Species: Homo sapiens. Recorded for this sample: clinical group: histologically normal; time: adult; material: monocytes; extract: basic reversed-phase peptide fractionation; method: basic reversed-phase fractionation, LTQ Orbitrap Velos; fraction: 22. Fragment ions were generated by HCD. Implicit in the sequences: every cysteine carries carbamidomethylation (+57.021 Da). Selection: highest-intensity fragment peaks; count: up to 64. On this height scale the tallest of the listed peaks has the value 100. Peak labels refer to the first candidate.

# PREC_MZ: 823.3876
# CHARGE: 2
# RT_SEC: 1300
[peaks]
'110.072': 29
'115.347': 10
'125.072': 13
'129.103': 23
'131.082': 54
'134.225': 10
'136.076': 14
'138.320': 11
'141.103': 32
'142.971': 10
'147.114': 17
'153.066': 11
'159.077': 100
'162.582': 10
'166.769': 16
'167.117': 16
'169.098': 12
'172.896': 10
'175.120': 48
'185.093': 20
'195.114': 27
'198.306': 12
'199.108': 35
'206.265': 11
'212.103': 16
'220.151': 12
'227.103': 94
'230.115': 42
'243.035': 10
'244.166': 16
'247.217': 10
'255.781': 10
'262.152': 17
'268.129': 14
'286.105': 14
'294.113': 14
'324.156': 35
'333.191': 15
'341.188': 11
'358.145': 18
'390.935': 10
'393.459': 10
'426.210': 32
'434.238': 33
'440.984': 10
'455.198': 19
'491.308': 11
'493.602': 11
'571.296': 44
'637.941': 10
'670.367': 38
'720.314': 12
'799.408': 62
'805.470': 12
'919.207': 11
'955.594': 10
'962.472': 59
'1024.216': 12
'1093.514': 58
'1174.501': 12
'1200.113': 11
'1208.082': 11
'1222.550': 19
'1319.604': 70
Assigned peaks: y1 +R 175.120, y2 +S 262.152, y3 +A 333.191, y4 +T 434.238, y5 +H 571.296, y6 +V 670.367, y7 +E 799.408, y8 +Y 962.472, y9 +M 1093.514, y10 +E 1222.550, y11 +P 1319.604, b2 +SA 159.077, b3 +A 230.115, b3-H2O 212.103, a2 131.082, internal AP-CO 141.103, internal PP-CO 167.117, internal AP 169.098, internal PP 195.114, internal PE-CO 199.108, internal PE 227.103, internal PPE 324.156, internal PEM 358.145, internal PPEM 455.198, immonium H 110.072, immonium Y 136.076
Assignment: SAAPPEMYEVHTASR
How sure: 99%
Could also be: none in contention
Modifications: none; Elemental formula: C70H108N20O24S; Theoretical neutral mass: 1644.7566 Da; Bond coverage: 13 of 14; Protein: Rho guanine nucleotide exchange factor 2 (ARHGEF2, Q92974); Location: 542-556; Organism: Homo sapiens; Precursor neutral mass: 1644.761 Da; Stretches of unproven order: S1-A2